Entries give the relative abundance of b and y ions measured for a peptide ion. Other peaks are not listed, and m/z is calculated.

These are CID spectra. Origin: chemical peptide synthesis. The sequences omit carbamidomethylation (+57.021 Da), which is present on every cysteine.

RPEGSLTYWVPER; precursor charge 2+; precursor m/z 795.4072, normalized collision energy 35
254.161, 14 <b2>
304.162, 4 <y2>
371.198, 3 <b7++>
383.204, 26 <b3>
401.214, 37 <y3>
425.216, 5 <y6++>
440.225, 6 <b4>
452.730, 4 <b8++>
475.740, 1 <y7++>
500.283, 25 <y4>
527.257, 5 <b5>
545.769, 6 <b9++>
595.304, 1 <b10++>
640.341, 10 <b6>
668.830, 8 <y11++>
686.362, 8 <y5>
708.351, 8 <b12++>
717.357, 4 <y12++>
741.389, 13 <b7>
849.425, 11 <y6>
904.452, 34 <b8>
950.473, 12 <y7>
1063.557, 10 <y8>
1090.532, 27 <b9>
1150.589, 6 <y9>
1189.600, 100 <b10>
1207.611, 77 <y10>
1286.653, 4 <b11>
1336.653, 39 <y11>
1415.695, 93 <b12>
1433.706, 55 <y12>

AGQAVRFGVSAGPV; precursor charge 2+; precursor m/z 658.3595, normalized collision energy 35
215.139, 28 <y2>
257.124, 4 <b3>
272.160, 37 <y3>
328.162, 9 <b4>
343.198, 10 <y4>
427.230, 14 <b5>
430.230, 49 <y5>
445.248, 1 <y9++>
487.264, 3 <b10++>
494.782, 3 <y10++>
522.783, 20 <b11++>
529.298, 15 <y6>
530.301, 5 <y11++>
551.294, 14 <b12++>
583.331, 46 <b6>
586.320, 30 <y7>
594.330, 17 <y12++>
599.820, 48 <b13++>
730.399, 21 <b7>
733.388, 32 <y8>
787.421, 15 <b8>
886.489, 100 <b9>
889.489, 34 <y9>
973.521, 33 <b10>
988.557, 14 <y10>
1044.558, 77 <b11>
1059.595, 8 <y11>
1101.580, 61 <b12>

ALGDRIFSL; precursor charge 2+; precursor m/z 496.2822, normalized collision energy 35
185.128, 22 <b2>
219.134, 44 <y2>
242.150, 2 <b3>
357.177, 3 <b4>
366.202, 16 <y3>
387.219, 3 <b7++>
404.222, 6 <y7++>
430.735, 24 <b8++>
460.764, 13 <y8++>
479.286, 3 <y4>
513.278, 7 <b5>
626.362, 30 <b6>
635.388, 4 <y5>
750.414, 4 <y6>
773.430, 77 <b7>
807.436, 100 <y7>
860.462, 26 <b8>

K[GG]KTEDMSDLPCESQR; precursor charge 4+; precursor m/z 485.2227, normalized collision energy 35
175.119, 2 <y1>
201.115, 2 <b4+++>
260.130, 1 <y4++>
303.178, 3 <y2>
358.682, 1 <b5++>
371.240, 2 <b2>
388.671, 83 <y6++>
390.210, 23 <y3>
420.536, 6 <b10+++>
424.203, 3 <b6++>
445.213, 3 <y7++>
467.719, 9 <b7++>
472.288, 2 <b3>
473.880, 20 <b11+++>
502.727, 2 <y8++>
516.894, 8 <b12+++>
519.252, 25 <y4>
525.232, 29 <b8++>
546.243, 3 <y9++>
565.915, 5 <y14+++>
581.774, 100 <b9++>
588.591, 1 <b14+++>
611.763, 1 <y10++>
630.300, 10 <b10++>
669.277, 1 <y11++>
679.283, 12 <y5>
710.316, 8 <b11++>
774.837, 2 <b12++>
776.336, 7 <y6>

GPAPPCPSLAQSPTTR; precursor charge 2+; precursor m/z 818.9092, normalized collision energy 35
474.267, 1 <y4>
561.299, 2 <y5>
580.255, 2 <b6>
609.301, 1 <y11++>
657.827, 2 <y12++>
706.354, 100 <y13++>
741.872, 5 <y14++>
760.395, 2 <y7>
1057.564, 7 <y10>
1076.519, 1 <b11>
1314.647, 4 <y12>
1411.700, 1 <y13>

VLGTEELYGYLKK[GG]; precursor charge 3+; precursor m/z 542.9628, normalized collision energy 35
213.160, 14 <b2>
251.671, 1 <y3++>
261.156, 7 <y1>
270.181, 2 <b3>
333.203, 5 <y4++>
361.713, 7 <y5++>
371.229, 3 <b4>
389.251, 16 <y2>
443.245, 17 <y6++>
500.271, 7 <b5>
502.335, 16 <y3>
564.308, 1 <y8++>
628.830, 7 <y9++>
629.314, 5 <b6>
665.398, 9 <y4>
679.354, 8 <y10++>
683.866, 4 <b12++>
707.864, 100 <y11++>
722.420, 25 <y5>
742.398, 12 <b7>
764.406, 18 <y12++>
885.483, 7 <y6>
905.461, 2 <b8>
962.483, 3 <b9>
1125.546, 2 <b10>

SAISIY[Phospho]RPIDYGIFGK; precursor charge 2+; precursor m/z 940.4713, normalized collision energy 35
351.203, 13 <y3>
359.193, 1 <b4>
464.287, 3 <y4>
472.277, 1 <b5>
521.308, 6 <y5>
684.372, 74 <y6>
704.837, 3 <y11++>
708.832, 4 <b12++>
715.306, 1 <b6>
761.379, 4 <y12++>
765.374, 4 <b13++>
799.398, 24 <y7>
804.895, 25 <y13++>
838.908, 2 <b14++>
861.437, 15 <y14++>
867.419, 5 <b15++>
871.407, 17 <b7>
912.483, 8 <y8>
968.460, 1 <b8>
1009.535, 16 <y9>
1081.544, 28 <b9>
1165.636, 8 <y10>
1196.571, 100 <b10>
1359.634, 10 <b11>
1408.666, 8 <y11>
1416.656, 6 <b12>
1521.750, 2 <y12>
1529.740, 23 <b13>
1608.782, 3 <y13>
1676.808, 10 <b14>
1733.830, 4 <b15>

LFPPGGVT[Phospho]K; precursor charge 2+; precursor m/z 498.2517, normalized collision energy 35
147.113, 11 <y1>
242.612, 5 <y4++>
261.160, 42 <b2>
319.649, 29 <y6++>
328.127, 19 <y2>
358.213, 3 <b3>
368.175, 100 <y7++>
427.195, 31 <y3>
441.710, 12 <y8++>
455.265, 7 <b4>
484.217, 6 <y4>
512.287, 2 <b5>
541.238, 2 <y5>
569.308, 50 <b6>
638.291, 10 <y6>
668.377, 13 <b7>
735.344, 98 <y7>
849.391, 7 <b8>

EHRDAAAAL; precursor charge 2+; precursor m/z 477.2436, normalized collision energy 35
203.139, 12 <y2>
267.109, 2 <b2>
274.176, 3 <y3>
340.659, 1 <b6++>
376.178, 20 <b7++>
411.696, 100 <b8++>
412.722, 28 <y8++>
609.274, 2 <b5>
680.311, 5 <b6>
687.378, 4 <y7>
751.348, 12 <b7>
822.385, 6 <b8>

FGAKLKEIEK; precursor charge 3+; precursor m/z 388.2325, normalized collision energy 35
147.113, 7 <y1>
205.097, 8 <b2>
276.134, 3 <b3>
323.208, 5 <b6++>
323.692, 3 <y5++>
380.234, 5 <y6++>
404.229, 1 <b4>
444.282, 8 <y7++>
479.800, 34 <y8++>
508.792, 100 <b9++>
517.313, 13 <b5>
518.282, 15 <y4>
645.408, 2 <b6>
646.377, 3 <y5>
759.461, 2 <y6>

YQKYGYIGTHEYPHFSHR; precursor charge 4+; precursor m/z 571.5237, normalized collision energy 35
175.119, 3 <y1>
273.643, 2 <y4++>
292.129, 15 <b2>
312.178, 2 <y2>
342.172, 4 <y5++>
390.699, 5 <y6++>
399.210, 9 <y3>
402.190, 1 <b6++>
403.856, 7 <y9+++>
420.224, 2 <b3>
437.539, 4 <y10+++>
456.546, 7 <y11+++>
458.732, 3 <b7++>
472.230, 8 <y7++>
487.243, 2 <b8++>
494.241, 12 <y12+++>
501.902, 2 <b12+++>
534.253, 1 <b13+++>
536.752, 7 <y8++>
537.766, 3 <b9++>
546.278, 20 <y4>
548.595, 4 <y13+++>
579.939, 5 <b14+++>
583.287, 3 <b4>
605.281, 14 <y9++>
606.296, 3 <b10++>
621.957, 35 <y15+++>
628.962, 3 <b15+++>
640.309, 1 <b5>
655.805, 7 <y10++>
657.972, 2 <b16+++>
664.655, 100 <y16+++>
670.817, 6 <b11++>
683.337, 3 <y5>
684.316, 20 <y11++>
703.659, 2 <b17+++>
740.858, 9 <y12++>
752.349, 7 <b12++>
780.390, 7 <y6>
800.875, 6 <b13++>
803.372, 4 <b6>
822.389, 2 <y13++>
850.900, 4 <y14++>
869.405, 6 <b14++>
916.456, 2 <b7>
932.432, 9 <y15++>
943.453, 4 <y7>
986.455, 1 <b16++>
996.479, 1 <y16++>

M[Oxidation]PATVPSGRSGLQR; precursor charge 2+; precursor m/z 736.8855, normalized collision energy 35
316.133, 9 <b3>
417.180, 18 <b4>
473.283, 27 <y4>
500.748, 9 <b10++>
516.249, 27 <b5>
529.258, 27 <b11++>
560.315, 55 <y5>
579.323, 82 <y11++>
613.301, 18 <b6>
614.841, 100 <y12++>
649.830, 27 <b13++>
663.368, 73 <y13++>
700.333, 45 <b7>
716.416, 18 <y6>
757.355, 18 <b8>
860.470, 18 <y8>
913.456, 18 <b9>
957.522, 64 <y9>
1000.488, 18 <b10>
1157.639, 18 <y11>
1298.652, 82 <b13>
1325.728, 18 <y13>

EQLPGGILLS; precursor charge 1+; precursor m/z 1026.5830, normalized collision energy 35
525.267, 1 <b5>
582.288, 1 <b6>
656.398, 77 <y7>
695.372, 20 <b7>
769.482, 16 <y8>
808.456, 28 <b8>
921.540, 100 <b9>

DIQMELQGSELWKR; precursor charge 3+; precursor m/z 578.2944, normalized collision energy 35
229.118, 8 <b2>
357.177, 6 <b3>
438.240, 3 <y7++>
488.217, 2 <b4>
502.270, 31 <y8++>
558.812, 7 <y9++>
617.260, 1 <b5>
623.333, 8 <y10++>
688.853, 28 <y11++>
752.882, 100 <y12++>